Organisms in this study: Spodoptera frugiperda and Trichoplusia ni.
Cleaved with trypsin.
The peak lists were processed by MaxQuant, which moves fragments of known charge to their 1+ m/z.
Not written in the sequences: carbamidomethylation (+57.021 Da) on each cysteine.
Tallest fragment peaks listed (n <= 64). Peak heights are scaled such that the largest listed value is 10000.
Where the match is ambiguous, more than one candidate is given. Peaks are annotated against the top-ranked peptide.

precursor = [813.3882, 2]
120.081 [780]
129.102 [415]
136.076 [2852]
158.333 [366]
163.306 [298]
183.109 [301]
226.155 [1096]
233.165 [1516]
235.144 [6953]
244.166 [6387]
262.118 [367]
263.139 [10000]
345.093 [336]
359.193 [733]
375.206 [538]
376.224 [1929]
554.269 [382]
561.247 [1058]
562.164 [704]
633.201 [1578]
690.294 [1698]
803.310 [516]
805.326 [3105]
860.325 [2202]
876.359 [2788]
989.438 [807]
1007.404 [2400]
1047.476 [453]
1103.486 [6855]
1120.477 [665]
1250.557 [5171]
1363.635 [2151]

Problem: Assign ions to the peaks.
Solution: 244.17 (y2), 359.19 (y3), 561.25 (y5), 690.29 (y6), 805.33 (y7), 876.36 (y8), 989.44 (y9), 1103.49 (y11), 1250.56 (y12), 1363.64 (y13), 263.14 (b2), 376.22 (b3), 129.10 (y1-H2O), 226.16 (y2-H2O), 235.14 (a2), 262.12 (int. FGG), 375.21 (int. LFGG), 120.08 (imm. F), 136.08 (imm. Y)

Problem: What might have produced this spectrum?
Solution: VYLFGGLAN(deam)ESDDPK (confidence 0.99)